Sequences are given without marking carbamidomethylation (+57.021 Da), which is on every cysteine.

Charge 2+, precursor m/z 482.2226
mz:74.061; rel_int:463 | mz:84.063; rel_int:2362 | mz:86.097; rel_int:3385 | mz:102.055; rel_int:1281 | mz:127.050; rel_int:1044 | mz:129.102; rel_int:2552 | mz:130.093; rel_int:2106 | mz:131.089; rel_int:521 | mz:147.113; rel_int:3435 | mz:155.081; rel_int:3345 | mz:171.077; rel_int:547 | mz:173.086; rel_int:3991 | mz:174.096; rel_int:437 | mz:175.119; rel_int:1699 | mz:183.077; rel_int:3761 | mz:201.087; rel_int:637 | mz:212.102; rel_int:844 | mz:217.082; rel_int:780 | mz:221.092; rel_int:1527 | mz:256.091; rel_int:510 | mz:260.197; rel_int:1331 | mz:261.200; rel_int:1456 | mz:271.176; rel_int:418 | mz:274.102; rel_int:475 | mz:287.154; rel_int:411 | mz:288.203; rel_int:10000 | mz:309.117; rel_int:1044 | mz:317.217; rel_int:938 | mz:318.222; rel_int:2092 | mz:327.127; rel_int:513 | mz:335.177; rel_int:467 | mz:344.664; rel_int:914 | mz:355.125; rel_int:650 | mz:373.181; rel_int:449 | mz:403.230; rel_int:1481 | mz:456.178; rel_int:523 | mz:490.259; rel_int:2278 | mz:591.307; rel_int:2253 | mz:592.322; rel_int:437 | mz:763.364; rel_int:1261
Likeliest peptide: EAGDTSDLR
Match confidence: confident, 99%
Formula: C37H62N12O18
Calculated monoisotopic mass: 962.4305 Da
Precursor mass error: +0.1 ppm
Backbone bonds with an ion: 6 of 8
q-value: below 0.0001
Protein match: ATP-dependent 6-phosphofructokinase (pfkA, Q97RC6)
Protein's organism: Streptococcus pneumoniae
Annotated peaks: 288.203 is y2, 183.077 is b2-18, 86.097 is imm L/I, 490.259 is y4, 591.307 is y5, 175.119 is y1, 403.230 is y3, 102.055 is a1, 763.364 is y7, 344.664 is y6-18^2+, 217.082 is int DT, 355.125 is b4-18, 201.087 is b2, 456.178 is b5-18, 256.091 is int GDT-18, 274.102 is int GDT, 74.061 is imm T, 373.181 is y7-18^2+, 271.176 is y2-17, 287.154 is y5-18^2+

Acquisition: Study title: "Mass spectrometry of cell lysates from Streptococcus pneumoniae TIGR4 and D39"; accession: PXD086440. The study's record names Streptococcus pneumoniae TIGR4 and Streptococcus pneumoniae D39. enzyme=trypsin. Data acquired on Q Exactive HF.